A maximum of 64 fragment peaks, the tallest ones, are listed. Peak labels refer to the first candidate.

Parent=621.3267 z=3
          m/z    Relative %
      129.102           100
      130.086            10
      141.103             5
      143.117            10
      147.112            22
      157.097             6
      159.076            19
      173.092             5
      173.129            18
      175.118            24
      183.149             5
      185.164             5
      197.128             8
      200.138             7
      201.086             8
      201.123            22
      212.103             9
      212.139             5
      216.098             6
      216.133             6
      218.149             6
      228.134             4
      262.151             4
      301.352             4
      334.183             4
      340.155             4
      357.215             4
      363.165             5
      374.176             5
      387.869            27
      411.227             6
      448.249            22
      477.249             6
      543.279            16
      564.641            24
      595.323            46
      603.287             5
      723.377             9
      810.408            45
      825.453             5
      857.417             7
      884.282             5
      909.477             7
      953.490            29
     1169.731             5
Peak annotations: 143.12 a2; 175.12 y1; 262.15 y2; 363.17 int(SQF); 411.23 b4-NH3; 448.25 y4; 477.25 b9++; 543.28 b5; 595.32 y5; 723.38 y6; 810.41 y7; 909.48 y8; 953.49 b9
Proposed peptide: GLEKDPLAEVSQFSVSR
Conf.: secure, 99%
Chemical formula: C81H132N22O28 | Intensity explained: 38% | Precursor neutral mass: 1860.958 Da | Residues whose order the peaks leave open: G1-D5, P6-E9, S14-V15

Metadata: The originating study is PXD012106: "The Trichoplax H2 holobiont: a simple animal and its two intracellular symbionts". The sample was sourced from Trichoplax sp. H2. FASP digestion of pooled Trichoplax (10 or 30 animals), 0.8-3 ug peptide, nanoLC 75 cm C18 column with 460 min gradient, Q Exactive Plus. Enzyme used for proteolysis: trypsin. Fragmentation used: HCD.